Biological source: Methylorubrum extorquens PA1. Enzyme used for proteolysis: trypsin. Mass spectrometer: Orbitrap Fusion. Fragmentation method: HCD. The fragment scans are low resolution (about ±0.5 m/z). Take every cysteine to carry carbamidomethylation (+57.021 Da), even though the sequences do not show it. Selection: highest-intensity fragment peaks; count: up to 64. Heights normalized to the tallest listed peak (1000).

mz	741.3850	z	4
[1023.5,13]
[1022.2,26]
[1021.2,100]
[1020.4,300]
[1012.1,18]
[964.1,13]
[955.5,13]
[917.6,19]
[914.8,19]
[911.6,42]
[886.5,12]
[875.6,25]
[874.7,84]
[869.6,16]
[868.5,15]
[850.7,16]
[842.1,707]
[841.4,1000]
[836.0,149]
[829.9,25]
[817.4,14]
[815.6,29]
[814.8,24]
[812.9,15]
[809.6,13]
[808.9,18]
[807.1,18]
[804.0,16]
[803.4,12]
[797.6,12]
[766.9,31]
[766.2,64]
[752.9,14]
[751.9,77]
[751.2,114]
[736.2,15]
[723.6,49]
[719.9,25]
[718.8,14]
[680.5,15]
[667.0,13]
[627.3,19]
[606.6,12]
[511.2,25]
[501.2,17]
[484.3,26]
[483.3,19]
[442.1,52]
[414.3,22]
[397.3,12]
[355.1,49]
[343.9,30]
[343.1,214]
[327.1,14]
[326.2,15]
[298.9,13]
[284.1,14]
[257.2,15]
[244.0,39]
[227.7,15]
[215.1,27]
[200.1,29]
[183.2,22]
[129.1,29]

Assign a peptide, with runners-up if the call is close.
#1 VDQVPEGAKPNGAAQPAGSGDRVFASPLAR - 0.99

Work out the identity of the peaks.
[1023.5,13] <?>
[1022.2,26] <?>
[1021.2,100] <?>
[1020.4,300] <y21 2+>
[1012.1,18] <?>
[964.1,13] <?>
[955.5,13] <?>
[917.6,19] <?>
[914.8,19] <?>
[911.6,42] <?>
[886.5,12] <?>
[875.6,25] <?>
[874.7,84] <?>
[869.6,16] <?>
[868.5,15] <?>
[850.7,16] <?>
[842.1,707] <?>
[841.4,1000] <y26 3+ or y17-H2O 2+>
[836.0,149] <?>
[829.9,25] <?>
[817.4,14] <?>
[815.6,29] <?>
[814.8,24] <y16 2+>
[812.9,15] <?>
[809.6,13] <?>
[808.9,18] <?>
[807.1,18] <?>
[804.0,16] <?>
[803.4,12] <?>
[797.6,12] <?>
[766.9,31] <?>
[766.2,64] <?>
[752.9,14] <?>
[751.9,77] <?>
[751.2,114] <y15 2+>
[736.2,15] <?>
[723.6,49] <?>
[719.9,25] <?>
[718.8,14] <?>
[680.5,15] <?>
[667.0,13] <?>
[627.3,19] <?>
[606.6,12] <?>
[511.2,25] <?>
[501.2,17] <?>
[484.3,26] <?>
[483.3,19] <?>
[442.1,52] <b4>
[414.3,22] <?>
[397.3,12] <?>
[355.1,49] <?>
[343.9,30] <?>
[343.1,214] <b3>
[327.1,14] <?>
[326.2,15] <?>
[298.9,13] <?>
[284.1,14] <?>
[257.2,15] <?>
[244.0,39] <?>
[227.7,15] <?>
[215.1,27] <b2>
[200.1,29] <?>
[183.2,22] <?>
[129.1,29] <?>

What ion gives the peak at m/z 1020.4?
The peak at m/z 1020.4 is assigned to y21 2+, which represents the last 21 residues (PNGAAQPAGSGDRVFASPLAR), charge 2+.

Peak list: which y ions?
y15, y16 and y21.

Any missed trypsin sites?
After R22; 1 in total.